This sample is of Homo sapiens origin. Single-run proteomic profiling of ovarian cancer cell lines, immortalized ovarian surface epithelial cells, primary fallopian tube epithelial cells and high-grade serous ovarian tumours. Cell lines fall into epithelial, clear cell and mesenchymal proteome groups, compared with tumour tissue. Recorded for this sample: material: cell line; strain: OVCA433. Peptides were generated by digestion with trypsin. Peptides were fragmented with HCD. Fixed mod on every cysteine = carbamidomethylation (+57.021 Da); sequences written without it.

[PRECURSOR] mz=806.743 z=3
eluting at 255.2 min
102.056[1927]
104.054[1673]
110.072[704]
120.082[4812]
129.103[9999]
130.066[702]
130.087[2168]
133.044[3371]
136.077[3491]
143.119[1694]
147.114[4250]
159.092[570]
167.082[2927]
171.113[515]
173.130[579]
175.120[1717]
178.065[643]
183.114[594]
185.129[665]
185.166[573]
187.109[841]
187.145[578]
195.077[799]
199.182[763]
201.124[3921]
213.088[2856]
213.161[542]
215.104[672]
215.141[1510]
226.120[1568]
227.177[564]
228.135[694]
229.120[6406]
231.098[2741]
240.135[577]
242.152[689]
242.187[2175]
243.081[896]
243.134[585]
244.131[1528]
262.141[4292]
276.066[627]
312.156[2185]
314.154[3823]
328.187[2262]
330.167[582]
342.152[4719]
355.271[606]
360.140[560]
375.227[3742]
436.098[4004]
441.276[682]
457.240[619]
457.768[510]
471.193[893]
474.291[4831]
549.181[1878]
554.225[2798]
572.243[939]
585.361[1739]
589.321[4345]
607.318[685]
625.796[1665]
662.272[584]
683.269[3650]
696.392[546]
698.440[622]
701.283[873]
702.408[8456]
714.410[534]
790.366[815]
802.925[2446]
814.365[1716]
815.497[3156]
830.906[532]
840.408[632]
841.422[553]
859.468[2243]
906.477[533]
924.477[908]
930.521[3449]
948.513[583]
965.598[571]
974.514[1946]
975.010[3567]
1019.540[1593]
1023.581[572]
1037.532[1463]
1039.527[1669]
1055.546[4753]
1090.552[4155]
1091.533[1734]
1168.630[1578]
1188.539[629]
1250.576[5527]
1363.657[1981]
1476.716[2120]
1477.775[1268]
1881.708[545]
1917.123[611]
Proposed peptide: (-17.03)-QMVETELKLICCDILDVLDK
Probability: 0.99
Molecular formula: C104H176N24O35S3 | Calculated mass: 2417.1892 Da | Bonds covered: 17 of 19 | Precursor neutral mass: 2417.207 Da
Annotation:
- imm E, 102.06
- imm M, 104.05
- y1-H2O, 129.10
- y1-NH3, 130.09
- imm C(cam), 133.04
- y1, 147.11
- VL-CO internal, 185.17
- DV-CO internal, 187.11
- LI-CO internal, 199.18
- VE-CO internal, 201.12
- ET-H2O internal, 213.09
- VL internal, 213.16
- DV internal, 215.10
- EL-CO internal, 215.14
- LI internal, 227.18
- VE internal, 229.12
- ET internal, 231.10
- LK internal, 242.19
- b2, 243.08
- EL internal, 243.13
- y2-H2O, 244.13
- y2, 262.14
- CD internal, 276.07
- VET-H2O internal, 312.16
- a3, 314.15
- LDV internal, 328.19
- VET internal, 330.17
- b3, 342.15
- LKL internal, 355.27
- ETE internal, 360.14
- y3, 375.23
- CCD internal, 436.10
- ILDV internal, 441.28
- b4, 471.19
- y4, 474.29
- ICCD internal, 549.18
- b5-H2O, 554.23
- b5, 572.24
- y5, 589.32
- y10^2, 625.80
- b6-H2O, 683.27
- b6, 701.28
- y6, 702.41
- y13^2, 802.93
- b7, 814.37
- y7, 815.50
- y14^2, 859.47
- y8, 930.52
- y16^2, 974.51
- y16^2 isotope, 975.01
- b9-H2O, 1037.53
- b9, 1055.55
- y9, 1090.55
- b10, 1168.63
- y10, 1250.58
- y11, 1363.66